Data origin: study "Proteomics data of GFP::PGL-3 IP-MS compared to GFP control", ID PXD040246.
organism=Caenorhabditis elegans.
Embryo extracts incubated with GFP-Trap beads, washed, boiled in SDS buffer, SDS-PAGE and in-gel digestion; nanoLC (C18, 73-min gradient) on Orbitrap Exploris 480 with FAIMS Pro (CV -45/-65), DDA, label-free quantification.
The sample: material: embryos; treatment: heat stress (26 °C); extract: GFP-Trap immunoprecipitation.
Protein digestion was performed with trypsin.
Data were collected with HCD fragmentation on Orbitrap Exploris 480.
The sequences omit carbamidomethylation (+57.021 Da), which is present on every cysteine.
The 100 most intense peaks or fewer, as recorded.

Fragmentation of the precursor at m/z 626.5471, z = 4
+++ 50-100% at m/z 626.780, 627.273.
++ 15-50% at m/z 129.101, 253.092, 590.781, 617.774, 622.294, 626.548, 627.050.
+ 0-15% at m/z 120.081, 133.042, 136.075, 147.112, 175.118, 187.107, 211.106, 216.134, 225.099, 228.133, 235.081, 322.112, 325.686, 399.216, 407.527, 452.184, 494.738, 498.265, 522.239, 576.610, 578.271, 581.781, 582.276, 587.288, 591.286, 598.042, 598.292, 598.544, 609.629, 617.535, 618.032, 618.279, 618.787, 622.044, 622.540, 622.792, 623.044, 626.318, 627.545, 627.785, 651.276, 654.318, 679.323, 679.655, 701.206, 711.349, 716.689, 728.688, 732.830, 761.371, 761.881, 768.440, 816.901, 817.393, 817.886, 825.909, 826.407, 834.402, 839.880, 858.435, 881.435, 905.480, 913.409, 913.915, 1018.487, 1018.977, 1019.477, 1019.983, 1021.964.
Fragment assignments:
imm. F 120.081
y1-18 129.101
imm. C(cam) 133.042
imm. Y 136.075
y1 147.112
a2 225.099
b2-18 235.081
b2 253.092
b3-18 322.112
y7(2+) 452.184
y4 522.239
precursor-18(4+) 622.044
precursor-17(4+) 622.294
precursor-17(4+) iso1 622.540
precursor-17(4+) iso2 622.792
precursor-17(4+) iso3 623.044
precursor(4+) 626.548
y5 651.276
y16(3+) 679.323
y16(3+) iso1 679.655
y11(2+) 732.830
y13(2+) 839.880
b14(2+) 858.435
y14(2+) 913.409
y14(2+) iso1 913.915
y16(2+) 1018.487
Best hit: DHSKPLFDVIRYEDHESCQK
Estimated confidence: near certain
Runners-up: none
Modifications: only the fixed ones
Elemental formula: C108H163N31O36S
Protein match: Eukaryotic translation initiation factor 4E-1 (ife-1, O45551)
Residues the ladder does not order: D1-H2, S3-K4, P5-L6, D8-V9, I10-E13, S17-Q19